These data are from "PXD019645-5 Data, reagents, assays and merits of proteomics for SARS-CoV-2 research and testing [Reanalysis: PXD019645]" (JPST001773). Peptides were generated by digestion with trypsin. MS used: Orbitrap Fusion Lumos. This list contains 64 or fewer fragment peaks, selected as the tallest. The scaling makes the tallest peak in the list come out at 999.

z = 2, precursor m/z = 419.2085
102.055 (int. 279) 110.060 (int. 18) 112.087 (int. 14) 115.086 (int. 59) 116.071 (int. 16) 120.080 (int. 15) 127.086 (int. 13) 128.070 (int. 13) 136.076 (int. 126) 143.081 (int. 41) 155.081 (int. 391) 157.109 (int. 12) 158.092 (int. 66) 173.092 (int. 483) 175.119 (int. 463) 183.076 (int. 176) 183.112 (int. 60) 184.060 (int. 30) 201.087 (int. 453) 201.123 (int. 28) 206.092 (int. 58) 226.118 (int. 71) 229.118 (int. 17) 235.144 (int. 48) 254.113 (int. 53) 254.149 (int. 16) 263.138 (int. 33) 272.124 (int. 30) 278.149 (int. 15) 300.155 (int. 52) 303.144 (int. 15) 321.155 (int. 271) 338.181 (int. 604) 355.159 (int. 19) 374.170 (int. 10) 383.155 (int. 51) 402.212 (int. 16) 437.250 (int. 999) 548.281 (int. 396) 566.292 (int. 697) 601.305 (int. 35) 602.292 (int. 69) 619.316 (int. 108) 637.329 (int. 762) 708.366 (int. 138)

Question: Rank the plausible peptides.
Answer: EAAEVYR [near certain, 99%]

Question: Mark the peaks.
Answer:
| m/z | ion |
|---|---|
| 175.119 | y1 |
| 338.181 | y2 |
| 437.250 | y3 |
| 566.292 | y4 |
| 637.329 | y5 |
| 708.366 | y6 |
| 201.087 | b2 |
| 272.124 | b3 |
| 157.109 | y1-H2O |
| 158.092 | y1-NH3 |
| 321.155 | y2-NH3 |
| 548.281 | y4-H2O |
| 619.316 | y5-H2O |
| 183.076 | b2-H2O |
| 254.113 | b3-H2O |
| 383.155 | b4-H2O |
| 102.055 | a1 |
| 173.092 | a2 |
| 115.086 | AA-CO internal |
| 143.081 | AA internal |
| 201.123 | EV-CO internal |
| 229.118 | EV internal |
| 235.144 | VY-CO internal |
| 263.138 | VY internal |
| 300.155 | AEV internal |
| 112.087 | imm(R-NH3) |
| 136.076 | imm(Y) |

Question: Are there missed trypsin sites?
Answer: No site was missed.

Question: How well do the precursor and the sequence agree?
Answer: Calculated m/z: 419.2087; error: -0.5 ppm.